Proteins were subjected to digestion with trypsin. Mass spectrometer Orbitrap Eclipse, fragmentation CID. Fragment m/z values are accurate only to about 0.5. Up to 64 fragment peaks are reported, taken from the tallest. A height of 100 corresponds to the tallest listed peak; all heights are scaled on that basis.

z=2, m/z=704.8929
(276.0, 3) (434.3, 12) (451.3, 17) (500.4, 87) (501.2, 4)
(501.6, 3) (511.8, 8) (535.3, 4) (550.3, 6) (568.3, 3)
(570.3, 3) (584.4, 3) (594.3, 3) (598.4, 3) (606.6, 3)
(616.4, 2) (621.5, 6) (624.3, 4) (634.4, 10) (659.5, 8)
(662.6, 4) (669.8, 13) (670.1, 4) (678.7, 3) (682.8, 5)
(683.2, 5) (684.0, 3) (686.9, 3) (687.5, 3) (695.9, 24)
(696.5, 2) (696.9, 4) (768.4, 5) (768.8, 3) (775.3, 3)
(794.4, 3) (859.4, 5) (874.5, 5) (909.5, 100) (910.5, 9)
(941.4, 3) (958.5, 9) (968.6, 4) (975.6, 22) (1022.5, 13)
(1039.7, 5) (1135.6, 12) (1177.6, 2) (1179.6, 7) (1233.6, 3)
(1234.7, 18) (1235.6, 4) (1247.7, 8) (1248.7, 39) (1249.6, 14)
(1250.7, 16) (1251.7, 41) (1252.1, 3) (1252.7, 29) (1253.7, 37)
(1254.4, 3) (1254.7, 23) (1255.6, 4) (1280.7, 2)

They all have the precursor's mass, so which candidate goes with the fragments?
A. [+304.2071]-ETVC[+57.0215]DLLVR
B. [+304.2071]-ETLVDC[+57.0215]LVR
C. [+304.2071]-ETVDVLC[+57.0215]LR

A, that is, [+304.2071]-ETVC[+57.0215]DLLVR. How many b and y ions match? 12 for A, 8 for B and 7 for C.

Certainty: confident, 99%
Peak labels: b(1) at 434.3 | y(4) at 500.4 | y(4)+i at 501.2 | b(2) at 535.3 | y(5)-17 at 598.4 | b(3)-18 at 616.4 | b(3) at 634.4 | precursor-18(2+) at 695.9 | b(4) at 794.4 | y(7) at 874.5 | b(5) at 909.5 | b(5)+i at 910.5 | y(8)-17 at 958.5 | y(8) at 975.6 | b(6) at 1022.5 | b(7) at 1135.6 | b(8) at 1234.7 | b(8)+i at 1235.6